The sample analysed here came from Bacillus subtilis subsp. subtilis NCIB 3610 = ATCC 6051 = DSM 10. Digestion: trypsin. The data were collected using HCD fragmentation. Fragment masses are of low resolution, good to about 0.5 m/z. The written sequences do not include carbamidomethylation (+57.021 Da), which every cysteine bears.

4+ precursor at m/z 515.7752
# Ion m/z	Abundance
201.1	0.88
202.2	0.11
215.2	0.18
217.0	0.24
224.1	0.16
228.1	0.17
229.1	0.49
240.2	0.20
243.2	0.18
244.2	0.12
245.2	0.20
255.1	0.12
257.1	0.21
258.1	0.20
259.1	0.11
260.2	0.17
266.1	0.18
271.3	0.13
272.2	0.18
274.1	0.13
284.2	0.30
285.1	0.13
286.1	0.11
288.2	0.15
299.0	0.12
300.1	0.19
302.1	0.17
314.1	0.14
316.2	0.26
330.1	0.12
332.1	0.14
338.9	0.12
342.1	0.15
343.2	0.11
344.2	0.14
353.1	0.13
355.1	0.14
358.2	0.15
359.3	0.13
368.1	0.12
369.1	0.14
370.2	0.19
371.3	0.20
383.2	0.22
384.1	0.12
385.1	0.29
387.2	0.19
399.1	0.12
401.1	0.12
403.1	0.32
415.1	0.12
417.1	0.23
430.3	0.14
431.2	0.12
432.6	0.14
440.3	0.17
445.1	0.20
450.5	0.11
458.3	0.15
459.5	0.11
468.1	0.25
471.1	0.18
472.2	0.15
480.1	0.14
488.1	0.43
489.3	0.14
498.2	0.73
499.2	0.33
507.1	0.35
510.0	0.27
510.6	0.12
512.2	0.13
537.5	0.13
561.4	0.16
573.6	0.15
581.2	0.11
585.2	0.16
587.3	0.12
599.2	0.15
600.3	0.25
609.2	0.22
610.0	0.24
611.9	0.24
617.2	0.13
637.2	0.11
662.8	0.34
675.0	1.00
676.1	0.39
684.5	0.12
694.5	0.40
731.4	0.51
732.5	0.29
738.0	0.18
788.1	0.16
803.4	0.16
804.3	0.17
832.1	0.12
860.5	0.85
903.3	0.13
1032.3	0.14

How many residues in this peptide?
It contains 18 residues.

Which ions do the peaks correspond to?
284.2 (y2 +HK), 383.2 (y3 +V), 512.2 (y4 +E), 903.3 (y7 +DIY), 1032.3 (y8 +E), 675.0 (y11^2 +MGK), 731.4 (y12^2 +I), 488.1 (y12^3), 788.1 (y13^2 +L), 229.1 (b2 +LD), 342.1 (b3 +L), 399.1 (b4 +G), 599.2 (b6 +SL), 694.5 (b7-H2O), 201.1 (a2)

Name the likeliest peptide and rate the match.
LDLGSLIMGKEDIYEVHK
Reliability: 99%

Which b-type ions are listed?
b2, b3, b4 and b6.

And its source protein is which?
UPF0173 protein YddR (yddR, P96655), residues 188 to 205.

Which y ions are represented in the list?
y2, y3, y4, y7, y8, y11, y12 and y13.

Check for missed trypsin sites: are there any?
The chain stayed uncut after K10, which makes 1.